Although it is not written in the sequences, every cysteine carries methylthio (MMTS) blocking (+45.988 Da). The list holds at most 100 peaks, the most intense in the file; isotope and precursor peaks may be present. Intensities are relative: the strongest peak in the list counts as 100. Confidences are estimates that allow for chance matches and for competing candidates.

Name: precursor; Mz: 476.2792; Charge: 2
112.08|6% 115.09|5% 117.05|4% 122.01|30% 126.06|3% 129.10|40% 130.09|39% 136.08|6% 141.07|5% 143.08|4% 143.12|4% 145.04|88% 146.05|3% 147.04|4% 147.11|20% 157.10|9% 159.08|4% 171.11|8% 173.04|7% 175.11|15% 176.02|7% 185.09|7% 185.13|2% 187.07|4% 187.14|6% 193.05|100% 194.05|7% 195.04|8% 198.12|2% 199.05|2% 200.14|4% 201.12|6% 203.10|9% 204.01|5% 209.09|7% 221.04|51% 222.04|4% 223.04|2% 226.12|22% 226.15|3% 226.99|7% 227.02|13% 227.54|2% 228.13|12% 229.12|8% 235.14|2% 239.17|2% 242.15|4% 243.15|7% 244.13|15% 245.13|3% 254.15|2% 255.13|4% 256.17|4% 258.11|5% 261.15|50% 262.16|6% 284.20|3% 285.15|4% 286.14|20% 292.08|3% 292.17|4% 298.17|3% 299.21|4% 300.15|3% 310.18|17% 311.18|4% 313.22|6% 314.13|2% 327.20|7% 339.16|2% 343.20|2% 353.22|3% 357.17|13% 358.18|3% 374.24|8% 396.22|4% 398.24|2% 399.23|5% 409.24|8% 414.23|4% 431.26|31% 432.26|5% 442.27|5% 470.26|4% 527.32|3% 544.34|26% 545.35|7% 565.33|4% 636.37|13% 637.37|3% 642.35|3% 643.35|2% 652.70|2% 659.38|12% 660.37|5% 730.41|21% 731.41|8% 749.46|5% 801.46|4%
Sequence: KAVLTEYK (prob. 40%); else none of these (prob. 60%)
Precursor neutral mass: 950.544 Da
Annotation: 129.10 -> y1-H2O; 130.09 -> y1-NH3; 147.11 -> y1; 310.18 -> y2; 136.08 -> immonium Y; 200.14 -> b2; 311.18 -> y2 isotope; 299.21 -> b3; 292.17 -> y2-H2O

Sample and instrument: The sample was prepared from Homo sapiens. Cleavage enzyme: trypsin. Instrument | Q Exactive HF-X.